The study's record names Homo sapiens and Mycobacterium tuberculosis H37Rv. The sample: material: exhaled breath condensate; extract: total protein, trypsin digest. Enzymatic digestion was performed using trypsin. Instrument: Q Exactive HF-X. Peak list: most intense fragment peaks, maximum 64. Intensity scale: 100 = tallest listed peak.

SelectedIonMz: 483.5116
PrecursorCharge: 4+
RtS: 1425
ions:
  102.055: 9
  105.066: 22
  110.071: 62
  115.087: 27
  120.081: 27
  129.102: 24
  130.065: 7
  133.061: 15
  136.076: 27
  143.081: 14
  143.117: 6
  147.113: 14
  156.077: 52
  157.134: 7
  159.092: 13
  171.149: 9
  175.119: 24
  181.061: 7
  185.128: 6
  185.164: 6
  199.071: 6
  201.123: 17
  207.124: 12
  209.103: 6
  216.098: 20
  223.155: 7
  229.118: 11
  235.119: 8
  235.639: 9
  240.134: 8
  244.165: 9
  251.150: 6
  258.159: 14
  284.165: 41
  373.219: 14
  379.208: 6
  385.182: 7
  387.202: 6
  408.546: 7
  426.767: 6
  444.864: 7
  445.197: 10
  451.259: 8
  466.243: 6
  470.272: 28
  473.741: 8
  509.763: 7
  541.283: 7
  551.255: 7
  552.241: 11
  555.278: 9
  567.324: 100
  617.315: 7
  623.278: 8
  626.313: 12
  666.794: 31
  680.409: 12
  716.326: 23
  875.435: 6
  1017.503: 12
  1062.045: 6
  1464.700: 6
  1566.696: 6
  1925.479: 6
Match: AALSHHLDTAPHLPPPTR
ID confidence: 0.99
Other contenders: nothing close
Molecular formula: C86H135N27O24 | Backbone bonds with an ion: 9 of 17 | Source protein: Alkyl hydroperoxide reductase Rv2159c (Rv2159c, O06218) | Species: Mycobacterium tuberculosis
Matched peaks:
110.071 imm. H
115.087 a2
143.081 b2
157.134 internal AL-CO
175.119 y1
185.128 internal AL
201.123 internal LS
207.124 internal PH-CO
223.155 internal HL-CO
229.118 internal LD
235.119 internal PH
235.639 y4(2+)
251.150 internal HL
258.159 y2-H2O
284.165 y5(2+)
373.219 y3
470.272 y4
473.741 b9(2+)
567.324 y5
617.315 b6
626.313 b12(2+)
680.409 y6
1017.503 b10